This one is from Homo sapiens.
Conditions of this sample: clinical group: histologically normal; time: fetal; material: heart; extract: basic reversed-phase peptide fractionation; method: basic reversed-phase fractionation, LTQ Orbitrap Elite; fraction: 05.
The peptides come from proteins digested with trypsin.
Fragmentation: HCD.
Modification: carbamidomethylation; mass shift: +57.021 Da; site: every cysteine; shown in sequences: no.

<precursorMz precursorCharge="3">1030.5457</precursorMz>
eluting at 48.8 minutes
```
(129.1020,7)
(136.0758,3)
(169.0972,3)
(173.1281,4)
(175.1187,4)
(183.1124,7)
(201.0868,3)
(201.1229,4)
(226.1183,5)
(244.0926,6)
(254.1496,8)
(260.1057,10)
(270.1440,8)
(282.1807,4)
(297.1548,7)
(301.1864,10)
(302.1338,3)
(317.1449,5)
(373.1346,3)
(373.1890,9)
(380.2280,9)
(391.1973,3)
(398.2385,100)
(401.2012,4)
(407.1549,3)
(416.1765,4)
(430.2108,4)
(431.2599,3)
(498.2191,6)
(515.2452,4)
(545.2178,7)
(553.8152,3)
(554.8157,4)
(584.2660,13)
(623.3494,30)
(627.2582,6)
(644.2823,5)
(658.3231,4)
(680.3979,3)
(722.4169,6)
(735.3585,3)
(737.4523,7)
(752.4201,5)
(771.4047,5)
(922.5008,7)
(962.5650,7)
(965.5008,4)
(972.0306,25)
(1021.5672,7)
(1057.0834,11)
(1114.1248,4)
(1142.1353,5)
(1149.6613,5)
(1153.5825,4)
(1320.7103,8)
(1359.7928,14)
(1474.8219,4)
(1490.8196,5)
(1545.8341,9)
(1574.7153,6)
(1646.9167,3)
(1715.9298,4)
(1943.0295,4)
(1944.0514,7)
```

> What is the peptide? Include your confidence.
VTAENEYGIGLPAQTADPIKVAEVPQPPGK
Certainty: confident

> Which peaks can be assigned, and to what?
y3 301.1864
y4 398.2385
y6 623.3494
y7 722.4169
y9 922.5008
y10 1021.5672
y11 1149.6613
y13 1359.7928
y13++ 680.3979
y14 1474.8219
y16 1646.9167
y19++ 972.0306
y21++ 1057.0834
y23++ 1142.1353
b2 201.1229
b4 401.2012
b5 515.2452
b6 644.2823
y1-H2O 129.1020
y4-H2O 380.2280
b2-H2O 183.1124
b3-H2O 254.1496
b5-NH3 498.2191
b6-NH3 627.2582
a2 173.1281
int PA 169.0972
int AE 201.0868
int PQ 226.1183
int EN 244.0926
int LPA 282.1807
int PAQ 297.1548
int TAE 302.1338
int ENE 373.1346
int YGIG 391.1973
int NEY 407.1549
int TAEN 416.1765
int PAQTAD 584.2660
Imm-Y 136.0758

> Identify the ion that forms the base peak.
m/z 398.2385 is due to y4, that is, the last 4 residues (PPGK), charge 1+.

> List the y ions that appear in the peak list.
y3, y4, y6, y7, y9, y10, y11, y13, y14, y16, y19, y21 and y23.

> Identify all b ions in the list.
b2, b4, b5 and b6.